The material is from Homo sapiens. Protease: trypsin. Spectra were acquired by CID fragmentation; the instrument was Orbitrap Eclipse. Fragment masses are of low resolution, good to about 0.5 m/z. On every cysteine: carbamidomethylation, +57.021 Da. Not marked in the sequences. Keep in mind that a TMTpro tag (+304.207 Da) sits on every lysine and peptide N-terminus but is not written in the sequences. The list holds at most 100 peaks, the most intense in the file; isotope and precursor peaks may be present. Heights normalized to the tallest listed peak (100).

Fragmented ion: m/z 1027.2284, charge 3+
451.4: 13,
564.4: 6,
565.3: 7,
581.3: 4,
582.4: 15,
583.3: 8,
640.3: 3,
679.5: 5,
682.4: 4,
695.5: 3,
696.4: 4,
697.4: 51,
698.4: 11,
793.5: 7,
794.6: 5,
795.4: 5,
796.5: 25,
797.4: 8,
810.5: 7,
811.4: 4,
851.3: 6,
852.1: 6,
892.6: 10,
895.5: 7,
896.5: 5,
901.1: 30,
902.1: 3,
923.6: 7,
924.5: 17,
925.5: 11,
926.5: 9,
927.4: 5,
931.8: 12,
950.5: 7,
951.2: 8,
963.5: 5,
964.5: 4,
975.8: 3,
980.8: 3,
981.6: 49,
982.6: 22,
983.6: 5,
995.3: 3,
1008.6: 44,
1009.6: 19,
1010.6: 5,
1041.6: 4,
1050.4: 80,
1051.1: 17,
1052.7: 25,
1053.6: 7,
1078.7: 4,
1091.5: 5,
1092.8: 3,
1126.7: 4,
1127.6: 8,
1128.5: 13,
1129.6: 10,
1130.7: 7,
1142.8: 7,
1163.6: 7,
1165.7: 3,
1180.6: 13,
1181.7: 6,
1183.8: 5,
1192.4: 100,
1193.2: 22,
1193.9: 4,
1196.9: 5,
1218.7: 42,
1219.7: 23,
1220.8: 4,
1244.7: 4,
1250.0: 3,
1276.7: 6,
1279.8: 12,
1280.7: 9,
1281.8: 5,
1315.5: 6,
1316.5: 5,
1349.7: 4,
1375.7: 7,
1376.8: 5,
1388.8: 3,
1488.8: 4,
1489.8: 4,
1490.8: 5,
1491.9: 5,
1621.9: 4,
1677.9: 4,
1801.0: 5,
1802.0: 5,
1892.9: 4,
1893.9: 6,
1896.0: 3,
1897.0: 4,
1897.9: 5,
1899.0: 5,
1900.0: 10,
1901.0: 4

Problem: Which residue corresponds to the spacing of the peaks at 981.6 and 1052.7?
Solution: Gap of 71.1 observed, consistent with residue mass 71.0 for alanine (A).

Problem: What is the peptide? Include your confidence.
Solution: TTDLCIPLPSADLVVQAGQVDMK
Match probability: 99%

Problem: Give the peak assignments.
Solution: 1192.4: b20(2+), 1050.4: b17(2+), 697.4: y3, 981.6: y6, 1008.6: b6, 1218.7: b8, 901.1: b14(2+), 1052.7: y7, 796.5: y4, 1219.7: b8 13C, 982.6: y6 13C, 1009.6: b6 13C, 924.5: y5, 582.4: y2, 451.4: y1, 1180.6: y8, 931.8: y15(2+), 1279.8: y9, 698.4: y3 13C, 925.5: y5 13C, 1900.0: b15, 1280.7: y9 13C, 797.4: y4 13C, 895.5: b5, 1053.6: y7 13C, 1142.8: b19(2+), 1163.6: y8-17, 1181.7: y8 13C, 564.4: y2-18, 679.5: y3-18, 896.5: b5 13C, 963.5: y6-18, 1801.0: b14, 1802.0: b14 13C, 1491.9: y11, 1901.0: b15 13C, 1677.9: y13, 1078.7: b18(2+)